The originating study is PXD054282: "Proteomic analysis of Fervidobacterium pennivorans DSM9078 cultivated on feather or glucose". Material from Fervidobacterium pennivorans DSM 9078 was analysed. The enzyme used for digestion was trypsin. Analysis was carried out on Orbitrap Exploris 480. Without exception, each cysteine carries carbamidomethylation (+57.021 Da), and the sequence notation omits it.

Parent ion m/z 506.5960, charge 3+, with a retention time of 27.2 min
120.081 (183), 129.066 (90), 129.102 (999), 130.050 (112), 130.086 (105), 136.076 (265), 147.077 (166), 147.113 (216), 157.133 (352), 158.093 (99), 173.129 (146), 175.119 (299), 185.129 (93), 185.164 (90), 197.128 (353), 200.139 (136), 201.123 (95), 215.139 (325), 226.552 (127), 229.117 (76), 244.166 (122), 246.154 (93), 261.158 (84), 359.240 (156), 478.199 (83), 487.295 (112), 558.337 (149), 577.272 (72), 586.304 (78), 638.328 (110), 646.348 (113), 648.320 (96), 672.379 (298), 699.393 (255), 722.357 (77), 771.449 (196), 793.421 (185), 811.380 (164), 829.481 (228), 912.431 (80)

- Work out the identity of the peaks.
  158.093,y1-NH3
175.119,y1
215.139,a2
246.154,y2
359.240,y3
487.295,y4
558.337,y5
638.328,y11++
672.379,y6
771.449,y7

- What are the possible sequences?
  EIDM[Oxidation]NKVNAQLAR (prob. 99%)

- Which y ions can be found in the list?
  y1, y2, y3, y4, y5, y6, y7 and y11.

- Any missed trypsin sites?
  1 found, after K6.

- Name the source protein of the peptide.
  DNA topoisomerase 1 (topA, H9UCV5), residues 156 to 168.